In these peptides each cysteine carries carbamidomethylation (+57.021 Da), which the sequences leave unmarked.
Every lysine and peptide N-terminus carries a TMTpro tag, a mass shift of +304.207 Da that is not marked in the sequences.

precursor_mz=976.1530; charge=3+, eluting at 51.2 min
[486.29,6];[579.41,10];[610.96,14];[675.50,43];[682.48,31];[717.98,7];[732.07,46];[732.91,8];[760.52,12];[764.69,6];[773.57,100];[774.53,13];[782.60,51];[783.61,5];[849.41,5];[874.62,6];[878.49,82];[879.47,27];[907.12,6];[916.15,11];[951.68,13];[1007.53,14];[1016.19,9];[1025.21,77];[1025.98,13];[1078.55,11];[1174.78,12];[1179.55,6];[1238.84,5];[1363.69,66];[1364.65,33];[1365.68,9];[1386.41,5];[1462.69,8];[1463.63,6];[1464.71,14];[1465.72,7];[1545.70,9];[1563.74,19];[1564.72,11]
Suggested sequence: MEFHDQQELTPSTAEPSDQK
Chance of being right: 99%
Modified residues: only the fixed ones
Theoretical neutral mass: 2925.4311 Da
Error: +2.1 ppm
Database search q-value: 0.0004
Source protein: Microtubule-associated protein 2 (MAP2, P11137)
Protein positions: 159-178
Taxon: Homo sapiens
Peak identities:
| m/z | ion |
|---|---|
| 579.41 | y2+ |
| 878.49 | y5+ |
| 1007.53 | y6+ |
| 1078.55 | y7+ |
| 1179.55 | y8+ |
| 1363.69 | y10+ |
| 682.48 | y10++ |
| 1464.71 | y11+ |
| 849.41 | b4+ |
| 610.96 | b7++ |
| 675.50 | b8++ |
| 1462.69 | b9+ |
| 732.07 | b9++ |
| 1563.74 | b10+ |
| 782.60 | b10++ |
| 874.62 | b12++ |
| 1025.21 | b15++ |
| 1174.78 | b18++ |
| 1238.84 | b19++ |
| 1545.70 | b10-H2O+ |
| 773.57 | b10-H2O++ |
| 916.15 | b13-H2O++ |
| 951.68 | b14-H2O++ |
| 1016.19 | b15-H2O++ |
| 879.47 | y5+ 13C |
| 1364.65 | y10+ 13C |
| 1463.63 | b9+ 13C |
| 1465.72 | y11+ 13C |
| 1564.72 | b10+ 13C |

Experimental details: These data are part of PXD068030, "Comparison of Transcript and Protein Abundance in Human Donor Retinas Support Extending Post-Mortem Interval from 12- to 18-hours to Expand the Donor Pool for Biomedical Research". Sample: Homo sapiens. Conditions of this sample: material: retina (macular punch inferior to fovea); mixed in multiplex: post-mortem interval 12 h and 18 h, 7 donors; fraction: high pH fraction 20% acetonitrile. The protease here was trypsin. Measured on Orbitrap Eclipse (CID). Fragment tolerance: 0.5 m/z.